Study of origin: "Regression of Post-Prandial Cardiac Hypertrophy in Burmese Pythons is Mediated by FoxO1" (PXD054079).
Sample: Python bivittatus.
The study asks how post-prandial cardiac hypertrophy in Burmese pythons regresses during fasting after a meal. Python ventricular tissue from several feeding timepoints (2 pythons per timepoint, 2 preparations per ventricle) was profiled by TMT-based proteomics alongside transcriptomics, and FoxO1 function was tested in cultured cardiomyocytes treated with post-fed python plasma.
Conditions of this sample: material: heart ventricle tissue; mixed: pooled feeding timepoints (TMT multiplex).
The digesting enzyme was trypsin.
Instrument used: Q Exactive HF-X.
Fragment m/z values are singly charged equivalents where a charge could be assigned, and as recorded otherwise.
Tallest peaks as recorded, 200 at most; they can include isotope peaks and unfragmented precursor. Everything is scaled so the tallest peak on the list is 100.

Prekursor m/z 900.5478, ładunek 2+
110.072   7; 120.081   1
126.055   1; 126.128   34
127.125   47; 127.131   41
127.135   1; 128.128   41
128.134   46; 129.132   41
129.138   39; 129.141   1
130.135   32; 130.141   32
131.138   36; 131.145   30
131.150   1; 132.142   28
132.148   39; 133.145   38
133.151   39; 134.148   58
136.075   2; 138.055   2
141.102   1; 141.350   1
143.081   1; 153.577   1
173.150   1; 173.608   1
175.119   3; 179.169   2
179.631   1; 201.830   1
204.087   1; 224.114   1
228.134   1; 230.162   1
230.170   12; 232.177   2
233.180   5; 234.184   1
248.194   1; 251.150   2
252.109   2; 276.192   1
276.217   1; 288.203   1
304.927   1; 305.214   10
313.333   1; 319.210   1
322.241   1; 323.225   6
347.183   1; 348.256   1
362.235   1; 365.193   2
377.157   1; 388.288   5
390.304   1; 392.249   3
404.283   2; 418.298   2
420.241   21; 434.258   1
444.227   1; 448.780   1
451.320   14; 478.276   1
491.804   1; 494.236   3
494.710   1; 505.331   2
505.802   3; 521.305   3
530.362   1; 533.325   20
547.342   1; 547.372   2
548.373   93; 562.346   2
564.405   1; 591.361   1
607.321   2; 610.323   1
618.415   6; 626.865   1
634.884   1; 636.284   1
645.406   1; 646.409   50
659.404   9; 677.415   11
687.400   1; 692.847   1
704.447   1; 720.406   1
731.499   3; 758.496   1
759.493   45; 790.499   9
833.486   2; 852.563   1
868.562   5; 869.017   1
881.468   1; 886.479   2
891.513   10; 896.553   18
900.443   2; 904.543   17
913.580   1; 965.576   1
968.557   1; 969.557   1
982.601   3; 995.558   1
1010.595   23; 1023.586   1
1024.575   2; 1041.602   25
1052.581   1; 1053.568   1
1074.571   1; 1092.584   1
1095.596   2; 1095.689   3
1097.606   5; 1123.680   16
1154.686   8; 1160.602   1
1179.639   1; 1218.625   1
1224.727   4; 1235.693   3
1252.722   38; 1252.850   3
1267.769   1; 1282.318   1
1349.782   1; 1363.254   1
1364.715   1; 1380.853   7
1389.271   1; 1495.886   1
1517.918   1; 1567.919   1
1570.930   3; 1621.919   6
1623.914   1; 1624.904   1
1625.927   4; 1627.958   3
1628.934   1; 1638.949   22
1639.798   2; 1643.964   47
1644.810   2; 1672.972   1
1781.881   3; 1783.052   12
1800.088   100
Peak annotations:
* 110.072 = immonium H
* 126.128 = reporter
* 127.125 = reporter
* 127.131 = reporter
* 127.135 = reporter
* 128.128 = reporter
* 128.134 = reporter
* 129.132 = reporter
* 129.138 = reporter
* 129.141 = reporter
* 130.135 = reporter
* 130.141 = reporter
* 131.138 = reporter
* 131.145 = reporter
* 131.150 = reporter
* 132.142 = reporter
* 132.148 = reporter
* 133.145 = reporter
* 133.151 = reporter
* 134.148 = reporter
* 224.114 = int. HN-CO
* 228.134 = int. NL
* 251.150 = int. IH
* 252.109 = int. HN
* 305.214 = whole tag
* 365.193 = int. IHN
* 392.249 = a1
* 420.241 = b1
* 448.780 = b5²⁺
* 451.320 = y1
* 478.276 = int. LIHN
* 494.236 = int. HNLE
* 505.331 = a2
* 505.802 = b6²⁺
* 521.305 = y6²⁺
* 530.362 = y2-H2O
* 533.325 = b2
* 548.373 = y2
* 562.346 = b7²⁺
* 618.415 = a3
* 626.865 = b8²⁺
* 646.409 = b3
* 659.404 = y3-H2O
* 677.415 = y3
* 731.499 = a4
* 759.493 = b4
* 790.499 = y4
* 868.562 = a5
* 896.553 = b5
* 904.543 = y5
* 982.601 = a6
* 1010.595 = b6
* 1023.586 = y6-H2O
* 1024.575 = y6-NH3
* 1041.602 = y6
* 1095.689 = a7
* 1123.680 = b7
* 1154.686 = y7
* 1224.727 = a8
* 1235.693 = b8-NH3
* 1252.722 = b8
* 1267.769 = y8
* 1349.782 = b9
* 1380.853 = y9
* 1800.088 = precursor
Suggested sequence: [TMTpro]-DLLIHNLEPK[TMTpro]
Estimated confidence: very high
PTMs: a TMTpro tag on the N-terminus and a TMTpro tag on K10
Molecular formula: C70[13C]14H140N16[15N]4O22
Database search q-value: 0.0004
Protein: Obscurin-like (LOC103050996, A0A9F5N7B2)
Protein positions: 635-644
Order taken from the database: none